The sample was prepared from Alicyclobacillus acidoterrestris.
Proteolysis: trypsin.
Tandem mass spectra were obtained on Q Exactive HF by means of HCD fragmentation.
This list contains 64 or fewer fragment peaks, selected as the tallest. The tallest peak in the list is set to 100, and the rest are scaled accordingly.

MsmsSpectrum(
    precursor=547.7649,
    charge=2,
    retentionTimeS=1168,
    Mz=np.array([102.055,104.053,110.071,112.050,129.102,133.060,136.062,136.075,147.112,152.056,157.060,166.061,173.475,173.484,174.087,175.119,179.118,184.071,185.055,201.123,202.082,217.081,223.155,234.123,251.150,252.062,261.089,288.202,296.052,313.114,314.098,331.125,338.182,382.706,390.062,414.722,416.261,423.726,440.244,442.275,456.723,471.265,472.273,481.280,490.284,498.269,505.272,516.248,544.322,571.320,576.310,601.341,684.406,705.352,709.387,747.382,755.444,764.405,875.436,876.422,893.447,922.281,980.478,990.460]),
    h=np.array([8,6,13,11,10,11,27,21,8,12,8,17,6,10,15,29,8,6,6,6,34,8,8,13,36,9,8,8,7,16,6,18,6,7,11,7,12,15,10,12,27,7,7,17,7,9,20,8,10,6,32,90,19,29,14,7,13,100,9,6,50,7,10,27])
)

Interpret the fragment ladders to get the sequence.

The precursor, m/z 547.7649 with charge state 2+, has neutral mass 1093.515 Da.

With water plus a proton (19.018) as the starting point, the y ladder from the C-terminus reads:
y1 175.119: +156.101 = R
y2 288.202: +113.083 = L/I
y3 416.261: +128.059 = Q
y4 544.322: +128.061 = Q
y5 601.341: +57.019 = G
y6 764.405: +163.064 = Y
y7 893.447: +129.042 = E
y8 980.478: +87.031 = S
What remains between the final y ion and the whole peptide (MH+)? 114.04 = N

b series | from N-terminus | start H+ (1.007):
b2 202.082: +201.075 = perhaps N + S (order unknown)
b3 331.125: +129.043 = E

Answer: the peptide is NSEYGQQLR, with calculated mass 1093.515 Da. Caveat: nothing in these steps tells L from I.

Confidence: firm
Ion assignments: 175.119 is y1 | 288.202 is y2 | 416.261 is y3 | 544.322 is y4 | 601.341 is y5 | 764.405 is y6 | 382.706 is y6²⁺ | 893.447 is y7 | 980.478 is y8 | 202.082 is b2 | 331.125 is b3 | 747.382 is y6-NH3 | 875.436 is y7-H2O | 876.422 is y7-NH3 | 184.071 is b2-H2O | 185.055 is b2-NH3 | 313.114 is b3-H2O | 314.098 is b3-NH3 | 174.087 is a2 | 217.081 is int(SE) | 102.055 is immonium E | 136.075 is immonium Y